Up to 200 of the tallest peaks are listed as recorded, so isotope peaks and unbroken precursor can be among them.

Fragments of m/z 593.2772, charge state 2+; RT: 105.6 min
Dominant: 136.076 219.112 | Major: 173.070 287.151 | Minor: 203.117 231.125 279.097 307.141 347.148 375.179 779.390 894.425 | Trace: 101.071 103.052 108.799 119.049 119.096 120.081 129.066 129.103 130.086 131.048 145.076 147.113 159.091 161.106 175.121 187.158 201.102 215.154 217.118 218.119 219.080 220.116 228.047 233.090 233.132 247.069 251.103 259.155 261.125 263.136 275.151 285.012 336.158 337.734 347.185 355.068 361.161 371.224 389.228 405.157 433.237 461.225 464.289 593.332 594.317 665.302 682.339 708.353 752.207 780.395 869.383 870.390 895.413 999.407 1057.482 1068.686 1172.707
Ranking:
#1 GAYDADEGFIK: 90%
Calculated mass: 1184.5350 Da | Precursor mass error: +4.1 ppm | Bond coverage: 6 of 10 | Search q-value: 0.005 | Protein's organism: Physcomitrium patens | Observed mass: 1184.540 Da | Order not fixed by the main ion series: G1-A2, D6-E7, G8-I10
Matched peaks: [(101.071, "a2"), (120.081, "imm. F"), (129.066, "b2"), (129.103, "y1-H2O"), (130.086, "y1-NH3"), (136.076, "imm. Y"), (147.113, "y1"), (464.289, "y4"), (708.353, "y6"), (779.390, "y7"), (780.395, "y7 M+1"), (894.425, "y8"), (1057.482, "y9")]

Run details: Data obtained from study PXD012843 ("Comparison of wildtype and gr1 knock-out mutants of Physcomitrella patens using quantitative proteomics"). Biological source: Physcomitrium patens. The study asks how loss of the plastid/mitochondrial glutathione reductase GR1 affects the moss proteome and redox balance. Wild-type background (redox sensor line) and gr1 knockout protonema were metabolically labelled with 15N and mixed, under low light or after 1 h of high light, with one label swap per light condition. Recorded for this sample: material: protonema; treatment: low light; mixed genotypes: wild type background (plastid roGFP2 sensor line) and gr1 knockout. The digesting enzyme was trypsin. The mass spectrometer used was Q Exactive, with HCD as the fragmentation method.